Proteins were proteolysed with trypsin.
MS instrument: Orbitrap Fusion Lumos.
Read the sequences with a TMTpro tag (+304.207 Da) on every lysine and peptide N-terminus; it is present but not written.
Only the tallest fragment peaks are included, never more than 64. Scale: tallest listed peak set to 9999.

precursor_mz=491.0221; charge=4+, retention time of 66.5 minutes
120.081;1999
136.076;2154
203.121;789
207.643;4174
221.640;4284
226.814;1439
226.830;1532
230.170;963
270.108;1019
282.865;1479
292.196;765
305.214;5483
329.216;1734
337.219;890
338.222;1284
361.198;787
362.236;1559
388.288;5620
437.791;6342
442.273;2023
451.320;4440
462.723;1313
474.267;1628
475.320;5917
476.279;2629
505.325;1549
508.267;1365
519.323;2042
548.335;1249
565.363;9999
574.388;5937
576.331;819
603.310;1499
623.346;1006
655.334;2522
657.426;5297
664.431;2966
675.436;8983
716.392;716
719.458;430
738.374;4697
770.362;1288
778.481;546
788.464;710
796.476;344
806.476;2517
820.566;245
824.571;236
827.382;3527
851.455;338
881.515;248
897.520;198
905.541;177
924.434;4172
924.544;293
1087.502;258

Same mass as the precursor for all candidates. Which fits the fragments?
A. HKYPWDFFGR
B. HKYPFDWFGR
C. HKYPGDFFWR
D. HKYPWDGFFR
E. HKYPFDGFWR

C; HKYPGDFFWR.

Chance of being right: 99%
Ion assignments:
120.081: imm(F)
136.076: imm(Y)
221.640: b1++
270.108: int(PGD)
292.196: b2+++
305.214: whole tag
361.198: y2+
437.791: b2++
442.273: b1+
462.723: y7++
508.267: y3+
519.323: b3++
655.334: y4+
770.362: y5+
827.382: y6+
924.434: y7+
1087.502: y8+
Looks chimeric with: GLVTMVNK, charge 3, m/z 490.64; its peaks: y1+ 451.320, b2+ 475.320, y2+ 565.363, b3+ 574.388, y3+ 664.431, b4+ 675.436, b5+ 806.476, b6+ 905.541